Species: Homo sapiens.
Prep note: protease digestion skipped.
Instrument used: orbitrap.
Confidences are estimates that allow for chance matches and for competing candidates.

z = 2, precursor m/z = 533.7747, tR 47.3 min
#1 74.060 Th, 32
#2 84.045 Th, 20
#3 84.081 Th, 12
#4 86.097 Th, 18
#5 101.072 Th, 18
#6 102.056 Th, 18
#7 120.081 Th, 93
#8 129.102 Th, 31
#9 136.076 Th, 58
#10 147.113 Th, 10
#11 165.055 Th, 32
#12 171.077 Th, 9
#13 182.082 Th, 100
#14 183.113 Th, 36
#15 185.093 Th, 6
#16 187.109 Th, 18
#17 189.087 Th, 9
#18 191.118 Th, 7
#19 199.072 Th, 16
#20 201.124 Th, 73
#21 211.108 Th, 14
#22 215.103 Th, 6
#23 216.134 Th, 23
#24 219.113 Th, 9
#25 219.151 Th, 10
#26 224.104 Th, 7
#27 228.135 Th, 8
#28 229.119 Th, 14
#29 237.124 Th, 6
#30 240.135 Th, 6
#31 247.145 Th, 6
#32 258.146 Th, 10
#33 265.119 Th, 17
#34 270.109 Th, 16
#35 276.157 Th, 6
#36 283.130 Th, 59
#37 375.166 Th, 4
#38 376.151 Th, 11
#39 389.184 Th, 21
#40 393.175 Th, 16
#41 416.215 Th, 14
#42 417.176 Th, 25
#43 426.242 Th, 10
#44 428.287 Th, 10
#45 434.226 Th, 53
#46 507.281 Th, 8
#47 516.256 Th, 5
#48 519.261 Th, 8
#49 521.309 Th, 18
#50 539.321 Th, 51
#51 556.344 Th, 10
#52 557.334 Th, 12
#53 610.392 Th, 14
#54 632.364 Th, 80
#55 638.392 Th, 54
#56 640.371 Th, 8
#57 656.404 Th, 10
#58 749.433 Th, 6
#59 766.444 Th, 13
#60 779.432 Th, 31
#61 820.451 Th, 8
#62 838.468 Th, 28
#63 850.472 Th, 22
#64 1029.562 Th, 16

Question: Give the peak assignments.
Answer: y1+ +K at 147.113, y2+ +E at 276.157, y4+ +GT at 434.226, y6+ +VV at 632.364, y7+ +F at 779.432, y8+ +A at 850.472, y1-H2O+ at 129.102, y2-H2O+ at 258.146, y4-H2O+ at 416.215, b2-H2O+ at 199.072, b3-H2O+ at 270.109, b4-H2O+ at 417.176, a1+ at 102.056, a2+ at 189.087, imm T at 74.060, imm E-H2O at 84.045, imm K-NH3 at 84.081, imm F at 120.081

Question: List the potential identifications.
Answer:
1. ESAFVVGTEK [99%]

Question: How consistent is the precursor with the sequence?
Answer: From the calculated m/z, 533.7744, an error of +0.6 ppm follows.

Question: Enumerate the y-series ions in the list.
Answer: y1, y2, y4, y6, y7 and y8.

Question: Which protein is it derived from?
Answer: General transcription factor II-I repeat domain-containing protein 1 (GTF2IRD1, Q9UHL9), residues 60 to 69.

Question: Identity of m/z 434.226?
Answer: m/z 434.226 represents y4+, namely the last 4 residues (GTEK), charge 1+.